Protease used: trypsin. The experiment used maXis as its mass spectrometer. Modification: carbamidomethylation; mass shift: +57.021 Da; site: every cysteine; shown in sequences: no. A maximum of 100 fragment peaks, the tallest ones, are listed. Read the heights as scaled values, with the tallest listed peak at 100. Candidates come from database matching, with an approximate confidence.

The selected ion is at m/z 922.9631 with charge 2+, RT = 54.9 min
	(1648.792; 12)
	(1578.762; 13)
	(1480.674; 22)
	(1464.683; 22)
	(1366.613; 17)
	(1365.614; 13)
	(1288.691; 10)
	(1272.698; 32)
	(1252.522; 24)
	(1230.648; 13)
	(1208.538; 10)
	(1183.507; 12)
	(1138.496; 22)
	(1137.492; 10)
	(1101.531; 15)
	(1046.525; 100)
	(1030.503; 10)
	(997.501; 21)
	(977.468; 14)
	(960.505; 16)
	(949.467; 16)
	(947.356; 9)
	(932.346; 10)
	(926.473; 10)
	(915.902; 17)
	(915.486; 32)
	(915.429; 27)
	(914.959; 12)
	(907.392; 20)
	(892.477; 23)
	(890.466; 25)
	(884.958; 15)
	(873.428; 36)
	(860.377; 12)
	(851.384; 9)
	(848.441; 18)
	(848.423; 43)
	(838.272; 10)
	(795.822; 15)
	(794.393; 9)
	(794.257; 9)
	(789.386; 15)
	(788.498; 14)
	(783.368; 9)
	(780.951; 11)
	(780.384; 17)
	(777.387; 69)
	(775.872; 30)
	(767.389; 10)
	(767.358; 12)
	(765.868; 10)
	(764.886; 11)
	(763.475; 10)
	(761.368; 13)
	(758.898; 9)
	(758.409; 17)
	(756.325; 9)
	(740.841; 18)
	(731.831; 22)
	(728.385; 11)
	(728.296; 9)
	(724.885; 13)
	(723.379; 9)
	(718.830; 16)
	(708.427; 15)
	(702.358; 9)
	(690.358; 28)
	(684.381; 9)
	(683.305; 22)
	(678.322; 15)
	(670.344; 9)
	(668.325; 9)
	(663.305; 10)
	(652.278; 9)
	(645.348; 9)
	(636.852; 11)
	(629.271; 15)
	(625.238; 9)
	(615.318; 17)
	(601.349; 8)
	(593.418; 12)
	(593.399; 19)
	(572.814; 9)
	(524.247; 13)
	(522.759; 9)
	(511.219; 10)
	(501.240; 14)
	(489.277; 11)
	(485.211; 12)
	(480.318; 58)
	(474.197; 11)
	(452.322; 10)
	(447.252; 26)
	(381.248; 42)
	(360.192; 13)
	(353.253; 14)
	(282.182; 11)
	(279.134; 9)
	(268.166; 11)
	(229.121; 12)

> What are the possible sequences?
VPALVLDCEPNIDFSR (0.99)

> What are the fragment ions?
524.247 [y4], 848.423 [y7 +PNI], 977.468 [y8 +E], 1137.492 [y9 +C], 1252.522 [y10 +D], 1365.614 [y11 +L], 683.305 [y11²⁺], 1464.683 [y12 +V], 789.386 [y13²⁺ +L], 1648.792 [y14 +A], 873.428 [y15²⁺ +P], 268.166 [b3 +VPA], 381.248 [b4 +L], 480.318 [b5 +V], 593.399 [b6 +L], 708.427 [b7 +D], 997.501 [b9 +CE], 780.384 [y13-H2O²⁺], 353.253 [a4], 452.322 [a5], 282.182 [internal PAL], 1366.613 [y11 13C]

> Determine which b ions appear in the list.
b3, b4, b5, b6, b7 and b9.

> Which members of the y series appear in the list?
y4, y7, y8, y9, y10, y11, y12, y13, y14 and y15.

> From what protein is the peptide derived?
Deoxynucleoside kinase domain-containing protein (AN1_LOCUS6234, A0A654ENJ6), residues 492 to 507; it is shared, with other genes numbering 4.